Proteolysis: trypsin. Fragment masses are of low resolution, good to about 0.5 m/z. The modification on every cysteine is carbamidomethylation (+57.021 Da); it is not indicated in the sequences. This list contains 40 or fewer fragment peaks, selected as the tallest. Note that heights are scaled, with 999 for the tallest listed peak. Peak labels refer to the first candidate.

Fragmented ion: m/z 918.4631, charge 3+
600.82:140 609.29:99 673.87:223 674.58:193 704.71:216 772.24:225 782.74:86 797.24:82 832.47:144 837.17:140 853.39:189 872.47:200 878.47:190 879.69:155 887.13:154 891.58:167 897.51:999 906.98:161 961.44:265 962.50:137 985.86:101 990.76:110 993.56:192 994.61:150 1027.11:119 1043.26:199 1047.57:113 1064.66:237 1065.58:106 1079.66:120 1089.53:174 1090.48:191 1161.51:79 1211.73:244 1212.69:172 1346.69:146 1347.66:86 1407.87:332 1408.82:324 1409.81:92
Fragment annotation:
878.47	y7
993.56	y8 +D
1064.66	y9 +A
1211.73	y10 +F
1407.87	y12 +PV
704.71	y12^2+
832.47	b6
1089.53	b8 +EK
609.29	b9^2+ +Q
1346.69	b10 +E
673.87	b10^2+
772.24	b12^2+ +PV
1047.57	y9-NH3
961.44	b7 or y16^2+
994.61	y8 13C
1065.58	y9 13C
1212.69	y10 13C
1347.66	b10 13C
1408.82	y12 13C
ID: LCRECLEKQEPVFADTNLYVLR
Match confidence: 90%
PTMs: only the fixed ones
Molecular formula: C120H193N33O37S2
Precursor error: -0.1 ppm
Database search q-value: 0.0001
Precursor neutral mass: 2752.367 Da
Order taken from the database: L1-L6, E7-K8, P11-V12, T16-R22